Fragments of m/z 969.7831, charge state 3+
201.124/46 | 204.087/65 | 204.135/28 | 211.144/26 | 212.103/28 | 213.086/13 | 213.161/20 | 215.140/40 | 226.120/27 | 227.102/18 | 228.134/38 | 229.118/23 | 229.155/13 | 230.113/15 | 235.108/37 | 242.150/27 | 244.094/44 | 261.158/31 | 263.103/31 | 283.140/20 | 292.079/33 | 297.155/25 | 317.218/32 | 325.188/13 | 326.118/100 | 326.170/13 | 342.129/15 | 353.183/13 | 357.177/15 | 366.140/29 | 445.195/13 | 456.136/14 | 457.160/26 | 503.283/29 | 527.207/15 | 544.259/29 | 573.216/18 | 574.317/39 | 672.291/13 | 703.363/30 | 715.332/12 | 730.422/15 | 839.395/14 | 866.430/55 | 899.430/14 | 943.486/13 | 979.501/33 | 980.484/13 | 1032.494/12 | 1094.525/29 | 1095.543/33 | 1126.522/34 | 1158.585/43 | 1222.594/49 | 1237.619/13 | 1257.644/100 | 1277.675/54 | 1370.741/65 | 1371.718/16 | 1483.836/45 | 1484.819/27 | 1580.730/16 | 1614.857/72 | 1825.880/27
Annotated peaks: no ion series assigned
Possible peptides: unidentified

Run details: The sample under study is from Mus musculus. Sample details: strain: NOD; material: pancreatic islets. The protein sample was treated with trypsin for digestion. The peptides were measured on timsTOF. Note that fragments of known charge are reported as if singly charged.